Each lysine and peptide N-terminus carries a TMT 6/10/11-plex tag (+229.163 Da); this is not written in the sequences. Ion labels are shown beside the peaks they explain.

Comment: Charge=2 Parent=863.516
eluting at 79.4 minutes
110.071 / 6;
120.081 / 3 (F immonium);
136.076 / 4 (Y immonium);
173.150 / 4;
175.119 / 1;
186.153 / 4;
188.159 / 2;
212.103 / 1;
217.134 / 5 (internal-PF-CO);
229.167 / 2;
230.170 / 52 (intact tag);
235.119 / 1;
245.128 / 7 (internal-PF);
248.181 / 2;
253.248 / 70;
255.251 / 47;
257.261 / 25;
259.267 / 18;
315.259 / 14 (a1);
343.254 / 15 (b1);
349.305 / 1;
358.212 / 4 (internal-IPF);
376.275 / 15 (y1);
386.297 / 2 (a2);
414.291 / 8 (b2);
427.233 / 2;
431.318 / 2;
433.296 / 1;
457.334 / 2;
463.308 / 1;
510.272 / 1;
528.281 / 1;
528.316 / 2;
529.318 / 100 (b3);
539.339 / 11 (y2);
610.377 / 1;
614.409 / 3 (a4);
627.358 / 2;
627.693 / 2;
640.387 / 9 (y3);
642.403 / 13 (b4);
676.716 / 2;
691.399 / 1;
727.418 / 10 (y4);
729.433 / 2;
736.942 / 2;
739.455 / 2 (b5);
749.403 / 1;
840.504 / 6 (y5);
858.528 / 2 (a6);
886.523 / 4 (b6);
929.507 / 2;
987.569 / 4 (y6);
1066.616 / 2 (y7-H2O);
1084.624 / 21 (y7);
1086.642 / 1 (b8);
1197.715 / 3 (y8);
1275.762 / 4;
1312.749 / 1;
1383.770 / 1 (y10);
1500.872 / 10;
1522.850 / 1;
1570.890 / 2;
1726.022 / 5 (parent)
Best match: IADIPFLSTYK, 75%
Measured neutral mass: 1725.017 Da

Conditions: The sample analysed here came from Lathyrus oleraceus subsp. oleraceus. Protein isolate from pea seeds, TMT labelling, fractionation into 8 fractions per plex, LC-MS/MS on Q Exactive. Sample conditions: material: seed protein isolate. Protease for the digest: trypsin. Measured on Q Exactive.